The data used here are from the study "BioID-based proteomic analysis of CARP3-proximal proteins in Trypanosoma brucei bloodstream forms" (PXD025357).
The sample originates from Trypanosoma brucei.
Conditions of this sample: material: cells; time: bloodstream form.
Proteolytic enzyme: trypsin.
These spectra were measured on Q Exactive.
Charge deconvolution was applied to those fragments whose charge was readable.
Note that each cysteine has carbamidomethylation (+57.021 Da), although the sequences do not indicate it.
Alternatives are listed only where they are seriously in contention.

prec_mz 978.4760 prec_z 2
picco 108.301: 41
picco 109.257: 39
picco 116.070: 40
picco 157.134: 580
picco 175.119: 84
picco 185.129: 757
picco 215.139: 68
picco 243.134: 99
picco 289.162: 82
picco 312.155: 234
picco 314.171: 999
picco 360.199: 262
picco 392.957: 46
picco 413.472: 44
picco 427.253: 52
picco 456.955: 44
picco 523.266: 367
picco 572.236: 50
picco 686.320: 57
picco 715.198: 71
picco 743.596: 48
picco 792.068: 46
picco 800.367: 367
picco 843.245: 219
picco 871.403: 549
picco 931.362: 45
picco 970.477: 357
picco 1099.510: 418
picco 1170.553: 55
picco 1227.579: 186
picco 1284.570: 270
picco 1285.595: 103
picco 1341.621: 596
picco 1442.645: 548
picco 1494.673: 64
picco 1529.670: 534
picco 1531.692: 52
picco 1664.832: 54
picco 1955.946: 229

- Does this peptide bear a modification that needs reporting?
  None to report.

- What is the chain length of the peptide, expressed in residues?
  19 amino acid residues.

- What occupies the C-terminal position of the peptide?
  Arginine (R)

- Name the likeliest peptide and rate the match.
    AIELSTGGGAEVANYYANR - 0.99

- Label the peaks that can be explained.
  314.171  b3
185.129  b2
1341.621  y13
157.134  a2
871.403  y7
1442.645  y14
1099.510  y9
800.367  y6
523.266  y4
970.477  y8
360.199  y3
1955.946  precursor
1227.579  y11
243.134  int. IE
175.119  y1
289.162  y2
215.139  int. IE-CO
686.320  y5
1170.553  y10
427.253  b4

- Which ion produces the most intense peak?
  The signal at m/z 314.171 is annotated b3: the first 3 residues (AIE), charge 1+.

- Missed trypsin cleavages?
  Zero.

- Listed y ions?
  y1, y2, y3, y4, y5, y6, y7, y8, y9, y10, y11, y13 and y14.